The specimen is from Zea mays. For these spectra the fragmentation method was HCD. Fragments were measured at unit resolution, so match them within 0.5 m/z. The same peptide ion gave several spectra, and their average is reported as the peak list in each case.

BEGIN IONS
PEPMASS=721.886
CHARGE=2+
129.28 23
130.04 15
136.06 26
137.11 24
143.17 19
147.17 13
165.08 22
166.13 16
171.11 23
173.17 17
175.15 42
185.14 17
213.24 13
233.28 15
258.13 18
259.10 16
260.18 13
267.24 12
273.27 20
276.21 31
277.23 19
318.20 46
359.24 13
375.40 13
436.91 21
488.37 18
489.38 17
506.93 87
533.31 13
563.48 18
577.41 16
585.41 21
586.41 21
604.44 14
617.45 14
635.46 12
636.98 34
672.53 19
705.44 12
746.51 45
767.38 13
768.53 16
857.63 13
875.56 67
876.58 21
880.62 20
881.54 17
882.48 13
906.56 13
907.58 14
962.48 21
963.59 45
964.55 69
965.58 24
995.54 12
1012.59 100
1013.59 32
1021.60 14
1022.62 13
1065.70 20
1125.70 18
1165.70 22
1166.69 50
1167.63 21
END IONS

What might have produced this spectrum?
  VAFIHEEEIISR, 0.99

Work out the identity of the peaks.
- y8, 1012.59
- y8++, 506.93
- y7, 875.56
- b3, 318.20
- y6, 746.51
- y1, 175.15
- y10++, 636.98
- y8 isotope, 1013.59
- b2, 171.11
- y7 isotope, 876.58
- a2, 143.17
- y11++, 672.53
- y9++, 563.48
- y9, 1125.70
- y4, 488.37
- y5, 617.45
- y3, 375.40
- y8-NH3, 995.54

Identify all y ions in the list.
y1, y3, y4, y5, y6, y7, y8, y9, y10 and y11.

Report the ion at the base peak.
The ion y8 accounts for m/z 1012.59: the last 8 residues (HEEEIISR), charge 1+.

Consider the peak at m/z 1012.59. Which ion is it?
m/z 1012.59 is due to y8, that is, the last 8 residues (HEEEIISR), charge 1+.